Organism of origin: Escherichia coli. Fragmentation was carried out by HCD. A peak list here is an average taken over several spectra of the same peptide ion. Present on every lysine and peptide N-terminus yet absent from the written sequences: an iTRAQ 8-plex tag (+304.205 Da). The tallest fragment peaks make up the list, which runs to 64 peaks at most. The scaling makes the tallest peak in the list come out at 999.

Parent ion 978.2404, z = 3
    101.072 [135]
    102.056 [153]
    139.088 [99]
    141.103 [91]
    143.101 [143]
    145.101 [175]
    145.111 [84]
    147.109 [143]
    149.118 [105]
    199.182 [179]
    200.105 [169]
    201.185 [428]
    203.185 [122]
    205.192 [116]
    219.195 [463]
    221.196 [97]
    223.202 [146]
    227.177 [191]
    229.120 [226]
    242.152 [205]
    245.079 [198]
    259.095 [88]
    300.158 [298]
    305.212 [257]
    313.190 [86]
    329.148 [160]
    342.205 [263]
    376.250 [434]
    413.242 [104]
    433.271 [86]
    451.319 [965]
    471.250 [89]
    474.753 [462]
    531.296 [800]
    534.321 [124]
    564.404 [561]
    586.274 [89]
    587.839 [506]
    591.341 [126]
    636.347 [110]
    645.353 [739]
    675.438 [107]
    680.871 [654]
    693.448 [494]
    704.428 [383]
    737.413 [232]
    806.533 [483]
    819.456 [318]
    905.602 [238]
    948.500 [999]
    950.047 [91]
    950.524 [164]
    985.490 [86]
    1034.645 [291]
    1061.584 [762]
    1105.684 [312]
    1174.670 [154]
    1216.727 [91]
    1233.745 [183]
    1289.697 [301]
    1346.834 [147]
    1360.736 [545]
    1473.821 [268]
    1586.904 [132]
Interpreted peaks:
101.072	immonium Q
102.056	immonium E
199.182	internal LL-CO
200.105	internal QA
227.177	internal LL
229.120	internal ID
242.152	internal LQ
245.079	internal DE
300.158	internal LDA
305.212	tag ion
313.190	internal LQA
329.148	internal QAE
342.205	internal LLD
376.250	b1
413.242	internal LLDA
433.271	b2
451.319	y1
471.250	internal IDEL
534.321	b3
564.404	y2
591.341	b4
675.438	y3-H2O
693.448	y3
704.428	b5
806.533	y4
819.456	b6
905.602	y5
948.500	b7
1034.645	y6
1061.584	b8
1105.684	y7
1174.670	b9
1216.727	y8-NH3
1233.745	y8
1289.697	b10
1346.834	y9
1360.736	b11
1473.821	b12
1586.904	b13
Putative peptide: AGTGIDELLDAILLQAEVLELK (0.99)
PTMs: only the fixed ones
Elemental formula: C118[13C]14H226N30[15N]2O41
Calculated mass: 2931.6994 Da
Explained intensity: 64%
Order not fixed by the main ion series: none